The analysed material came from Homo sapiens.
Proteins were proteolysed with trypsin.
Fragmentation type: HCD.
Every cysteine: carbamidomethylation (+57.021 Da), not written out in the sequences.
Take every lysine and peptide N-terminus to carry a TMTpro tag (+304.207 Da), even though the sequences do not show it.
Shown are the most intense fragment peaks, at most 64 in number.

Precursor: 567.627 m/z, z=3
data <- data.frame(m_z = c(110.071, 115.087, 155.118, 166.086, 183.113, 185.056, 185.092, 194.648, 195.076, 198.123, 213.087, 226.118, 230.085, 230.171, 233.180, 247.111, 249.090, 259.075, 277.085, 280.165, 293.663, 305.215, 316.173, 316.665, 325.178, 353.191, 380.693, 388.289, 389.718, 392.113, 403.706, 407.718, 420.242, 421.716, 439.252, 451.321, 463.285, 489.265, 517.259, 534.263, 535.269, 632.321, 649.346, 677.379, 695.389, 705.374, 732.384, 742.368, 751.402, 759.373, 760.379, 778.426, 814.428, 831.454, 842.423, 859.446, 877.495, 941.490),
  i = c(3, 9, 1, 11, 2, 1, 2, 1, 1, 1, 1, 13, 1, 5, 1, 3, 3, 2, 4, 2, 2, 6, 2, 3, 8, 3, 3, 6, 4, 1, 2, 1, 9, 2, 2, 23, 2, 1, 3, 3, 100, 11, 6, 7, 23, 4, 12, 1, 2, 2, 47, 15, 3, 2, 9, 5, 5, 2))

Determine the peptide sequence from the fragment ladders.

At charge 3+, a precursor m/z of 567.627 gives a neutral mass of 1699.859 Da.

y series, read from the C-terminus, beginning at water plus a proton (19.018):
y1 451.321: +432.303 = K(+304.21)
y3 695.389: +244.068 = tentatively D + E, order unknown
y4 842.423: +147.034 = M(+15.99)
y5 941.490: +99.067 = V
End of the y ladder to MH+: 759.38 = an unassigned stretch

b ions: N-terminus first, starting mass one proton (1.007):
b1 420.242: +419.235 = D with the terminal +304.21
b2 535.269: +115.027 = D
b3 632.321: +97.052 = P
b4 760.379: +128.058 = Q
b5 859.446: +99.067 = V

Putting the steps together: DDPQVM(+15.99){244.068}K. This is not a full sequence.

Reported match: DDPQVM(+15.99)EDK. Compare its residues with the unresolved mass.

ED accounts for the 244.068 gap (calc. 244.070).
Total: 1699.858 Da calculated, 1699.859 Da from the precursor.

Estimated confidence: secure, 99%
Annotation: 535.27 = b2; 760.38 = b4; 695.39 = y3; 451.32 = y1; 778.43 = y4-CH4SO; 226.12 = internal PQ; 732.38 = a4; 632.32 = b3; 420.24 = b1; 842.42 = y4; 677.38 = y3-H2O; 305.22 = tag ion; 877.50 = y5-CH4SO; 859.45 = b5; 277.09 = internal M(+15.99)E; 389.72 = y4-CH4SO^2+; 249.09 = internal M(+15.99)E-CO; 247.11 = internal VM(+15.99); 517.26 = b2-H2O; 831.45 = a5; 259.08 = internal M(+15.99)E-H2O; 421.72 = y4^2+; 185.09 = internal DP-CO; 941.49 = y5; 742.37 = b4-H2O; 213.09 = internal DP; 392.11 = internal M(+15.99)ED; 198.12 = internal PQ-CO